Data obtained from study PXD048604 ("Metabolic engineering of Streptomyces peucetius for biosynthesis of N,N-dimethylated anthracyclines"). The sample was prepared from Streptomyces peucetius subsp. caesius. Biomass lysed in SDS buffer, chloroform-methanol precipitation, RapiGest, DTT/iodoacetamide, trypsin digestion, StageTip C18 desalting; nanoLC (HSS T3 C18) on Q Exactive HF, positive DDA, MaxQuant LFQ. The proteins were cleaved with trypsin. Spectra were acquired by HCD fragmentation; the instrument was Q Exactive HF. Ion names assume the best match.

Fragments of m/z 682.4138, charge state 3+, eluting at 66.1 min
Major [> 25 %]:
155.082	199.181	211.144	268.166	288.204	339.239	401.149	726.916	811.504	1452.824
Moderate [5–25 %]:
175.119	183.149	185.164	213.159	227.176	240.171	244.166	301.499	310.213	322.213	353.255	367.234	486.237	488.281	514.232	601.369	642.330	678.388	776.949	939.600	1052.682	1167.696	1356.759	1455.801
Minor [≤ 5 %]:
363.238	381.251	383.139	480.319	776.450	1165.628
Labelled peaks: y7 at 811.504; y13++ at 726.916; int(LGP) at 268.166; a2 at 199.181; y13 at 1452.824; int(PGMD) at 401.149; int(GP) at 155.082; int(IKP) at 339.239; y2 at 288.204; int(PL) at 211.144; y8 at 939.600; int(PL-CO) at 183.149; y9 at 1052.682; int(PGMDI) at 514.232; b2 at 227.176; int(PGMDIK) at 642.330; int(GPLV) at 367.234; int(LV-CO) at 185.164; y14++ iso1 at 776.949; y1 at 175.119; a4 at 353.255; y4 at 488.281; int(PLV) at 310.213; y5 at 601.369; y12++ at 678.388; int(LV) at 213.159; y14++ at 776.450; b4-H2O at 363.238; b4 at 381.251
Potential peptides:
1) LLGPLVPGMDIKPLIAELR - 99%
Modifications: none; Molecular formula: C95H165N23O24S; Calculated mass: 2044.2119 Da; Precursor error: +3.8 ppm; Explained intensity: 89%; Cleavages seen: 12 of 18; Observed mass: 2044.220 Da